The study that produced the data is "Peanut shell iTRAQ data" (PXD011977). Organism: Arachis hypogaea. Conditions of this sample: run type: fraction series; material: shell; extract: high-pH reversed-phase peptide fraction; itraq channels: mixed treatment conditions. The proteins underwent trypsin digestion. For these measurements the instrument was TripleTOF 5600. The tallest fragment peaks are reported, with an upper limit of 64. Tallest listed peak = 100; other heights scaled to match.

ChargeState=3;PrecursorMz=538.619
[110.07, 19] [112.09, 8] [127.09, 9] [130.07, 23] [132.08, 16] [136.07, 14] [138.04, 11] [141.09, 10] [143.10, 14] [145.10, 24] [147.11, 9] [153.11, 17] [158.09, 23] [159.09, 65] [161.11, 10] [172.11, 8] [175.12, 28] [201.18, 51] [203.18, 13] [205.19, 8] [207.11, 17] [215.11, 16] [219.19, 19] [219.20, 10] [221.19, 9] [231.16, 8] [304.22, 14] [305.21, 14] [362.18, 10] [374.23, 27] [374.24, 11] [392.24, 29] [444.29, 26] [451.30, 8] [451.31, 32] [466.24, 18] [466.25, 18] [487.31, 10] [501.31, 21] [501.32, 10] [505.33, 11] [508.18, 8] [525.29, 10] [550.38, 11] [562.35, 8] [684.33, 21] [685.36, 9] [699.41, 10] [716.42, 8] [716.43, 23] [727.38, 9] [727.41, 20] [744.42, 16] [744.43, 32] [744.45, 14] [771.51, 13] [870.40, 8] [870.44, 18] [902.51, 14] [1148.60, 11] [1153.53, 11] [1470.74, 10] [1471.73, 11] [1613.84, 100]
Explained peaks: 112.09 [immonium R-NH3]; 158.09 [y1-NH3+]; 159.09 [immonium W]; 175.12 [y1+]; 215.11 [y2-NH3+]; 231.16 [b1++]; 305.21 [cleaved tag]; 362.18 [y3-NH3+]; 466.24 [y4+]; 501.31 [b2-NH3+]; 684.33 [y6+]; 716.43 [a4+]; 744.43 [b4+]; 1148.60 [b7+]; 1153.53 [y10+]; 1613.84 [p+]
Top hit: [iTRAQ8plex]-RGPEWFASFGR
Confidence in the match: 0.90
Modified residues: an iTRAQ 8-plex tag on the N-terminus
Calculated mass: 1612.8417 Da
Matched intensity: 37%
Bond coverage: 5 of 10
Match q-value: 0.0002
From protein: NADH dehydrogenase [ubiquinone] flavoprotein 1, mitochondrial (DS421_19g659390, A0A6B9VDM5)
Position in protein: 277-287
Order taken from the database: G2-E4, F6-A7, S8-G10